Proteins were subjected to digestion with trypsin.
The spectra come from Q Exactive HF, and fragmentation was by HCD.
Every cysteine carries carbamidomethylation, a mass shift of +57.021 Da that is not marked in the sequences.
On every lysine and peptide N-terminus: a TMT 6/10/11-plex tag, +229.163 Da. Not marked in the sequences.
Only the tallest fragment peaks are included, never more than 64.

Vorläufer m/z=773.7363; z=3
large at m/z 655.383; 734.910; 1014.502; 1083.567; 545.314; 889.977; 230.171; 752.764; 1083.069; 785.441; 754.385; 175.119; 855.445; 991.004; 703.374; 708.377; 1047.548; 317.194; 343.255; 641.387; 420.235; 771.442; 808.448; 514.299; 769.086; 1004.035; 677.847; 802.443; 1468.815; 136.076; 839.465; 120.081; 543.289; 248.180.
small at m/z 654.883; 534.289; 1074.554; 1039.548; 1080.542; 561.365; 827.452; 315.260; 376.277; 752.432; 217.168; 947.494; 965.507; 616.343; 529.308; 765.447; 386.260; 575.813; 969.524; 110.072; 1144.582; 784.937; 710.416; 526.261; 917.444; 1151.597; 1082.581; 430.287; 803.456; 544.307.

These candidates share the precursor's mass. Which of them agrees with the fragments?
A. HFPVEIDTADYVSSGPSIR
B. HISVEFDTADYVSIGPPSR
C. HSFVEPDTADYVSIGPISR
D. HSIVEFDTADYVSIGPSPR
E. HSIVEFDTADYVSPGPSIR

It is A, HFPVEIDTADYVSSGPSIR.

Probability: 0.99
Fragment assignments:
ion	m/z
immonium H	110.072
immonium F	120.081
immonium Y	136.076
y1+	175.119
intact tag	230.171
b5++	420.235
b2+	514.299
y5+	529.308
b7++	534.289
b8-H2O++	575.813
y6+	616.343
b10++	677.847
y7+	703.374
b4+	710.416
y8+	802.443
b5+	839.465
y9-H2O+	947.494
y9+	965.507
y10+	1080.542